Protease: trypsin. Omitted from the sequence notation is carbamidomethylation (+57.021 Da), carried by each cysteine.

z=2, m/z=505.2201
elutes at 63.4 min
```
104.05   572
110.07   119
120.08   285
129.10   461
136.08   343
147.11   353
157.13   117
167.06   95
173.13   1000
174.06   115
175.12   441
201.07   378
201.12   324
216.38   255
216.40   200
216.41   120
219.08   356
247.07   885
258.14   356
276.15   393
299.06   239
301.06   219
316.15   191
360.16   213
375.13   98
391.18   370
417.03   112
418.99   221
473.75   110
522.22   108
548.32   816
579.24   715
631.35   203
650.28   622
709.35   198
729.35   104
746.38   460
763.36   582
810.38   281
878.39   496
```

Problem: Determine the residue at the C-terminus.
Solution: Lysine (K)

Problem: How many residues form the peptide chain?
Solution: The peptide is 9 residues long.

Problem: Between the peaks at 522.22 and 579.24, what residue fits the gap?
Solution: The gap comes to 57.02. The residue that fits is glycine (G), residue mass 57.02.

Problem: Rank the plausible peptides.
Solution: MDLAGMDEK [99%]

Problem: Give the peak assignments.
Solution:
104.05 → Imm-M
129.10 → y1-H2O
147.11 → y1
219.08 → a2
247.07 → b2
258.14 → y2-H2O
276.15 → y2
360.16 → b3
375.13 → AGMD internal
391.18 → y3
522.22 → y4
579.24 → y5
650.28 → y6
763.36 → y7
878.39 → y8

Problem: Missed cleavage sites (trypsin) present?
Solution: Count: 0.

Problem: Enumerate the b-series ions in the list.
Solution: b2 and b3.

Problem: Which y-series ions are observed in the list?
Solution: y1, y2, y3, y4, y5, y6, y7 and y8.

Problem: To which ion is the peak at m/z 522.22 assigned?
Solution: m/z 522.22 represents y4, namely the last 4 residues (MDEK), charge 1+.